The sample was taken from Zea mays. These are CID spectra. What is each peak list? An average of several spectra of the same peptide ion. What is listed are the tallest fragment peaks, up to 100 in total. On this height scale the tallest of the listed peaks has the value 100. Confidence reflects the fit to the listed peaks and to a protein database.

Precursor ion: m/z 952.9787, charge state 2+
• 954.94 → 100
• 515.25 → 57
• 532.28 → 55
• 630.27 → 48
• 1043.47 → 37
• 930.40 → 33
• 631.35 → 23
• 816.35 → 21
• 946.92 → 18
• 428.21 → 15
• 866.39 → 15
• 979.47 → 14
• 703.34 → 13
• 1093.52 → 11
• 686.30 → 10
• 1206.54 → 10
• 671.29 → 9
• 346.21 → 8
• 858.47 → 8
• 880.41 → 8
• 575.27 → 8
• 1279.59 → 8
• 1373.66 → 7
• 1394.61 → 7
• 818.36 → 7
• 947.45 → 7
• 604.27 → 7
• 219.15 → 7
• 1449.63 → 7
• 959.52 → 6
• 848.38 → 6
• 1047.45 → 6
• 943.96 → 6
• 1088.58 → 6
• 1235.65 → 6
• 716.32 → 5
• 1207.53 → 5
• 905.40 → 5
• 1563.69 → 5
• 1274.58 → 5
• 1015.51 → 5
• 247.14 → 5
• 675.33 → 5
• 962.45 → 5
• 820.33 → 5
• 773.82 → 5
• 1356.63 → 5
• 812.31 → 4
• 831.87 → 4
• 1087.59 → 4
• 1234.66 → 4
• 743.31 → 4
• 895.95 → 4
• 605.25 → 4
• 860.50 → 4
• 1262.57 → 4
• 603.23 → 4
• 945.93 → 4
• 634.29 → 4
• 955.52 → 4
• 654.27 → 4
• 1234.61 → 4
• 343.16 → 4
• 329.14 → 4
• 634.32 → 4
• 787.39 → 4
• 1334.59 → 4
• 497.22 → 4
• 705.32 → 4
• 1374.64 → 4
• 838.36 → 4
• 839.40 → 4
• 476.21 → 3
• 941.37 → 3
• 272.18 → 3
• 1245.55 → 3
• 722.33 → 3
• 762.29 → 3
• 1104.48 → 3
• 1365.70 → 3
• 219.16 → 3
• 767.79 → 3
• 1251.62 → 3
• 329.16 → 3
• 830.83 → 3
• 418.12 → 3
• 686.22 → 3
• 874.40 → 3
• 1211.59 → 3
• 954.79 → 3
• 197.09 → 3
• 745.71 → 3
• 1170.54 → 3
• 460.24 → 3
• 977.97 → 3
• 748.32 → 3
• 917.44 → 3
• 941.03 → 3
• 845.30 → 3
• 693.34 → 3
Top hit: NVDVNEFQTNLVPYPR
Confidence: very strong
Could also be: nothing close
Modifications: none
Calculated monoisotopic mass: 1903.9428 Da
Intensity explained: 29%
Bond coverage: 10 of 15
Stretches of unproven order: V2-D3, N5-E6, N10-L11, P13-Y14, P15-R16
Ions assigned:
- 197.09: b2-NH3+
- 272.18: y2+
- 329.14: b3+
- 343.16: int(VNE)
- 428.21: b4+
- 515.25: y4-NH3+
- 532.28: y4+
- 631.35: y5+
- 654.27: b6-NH3+
- 671.29: b6+
- 818.36: b7+
- 858.47: y7+
- 895.95: y15++
- 943.96: precursor-H2O++
- 959.52: y8+
- 1047.45: b9+
- 1087.59: y9+
- 1088.58: y9+ M+1
- 1234.66: y10+
- 1235.65: y10+ M+1
- 1274.58: b11+
- 1356.63: b12-NH3+
- 1373.66: b12+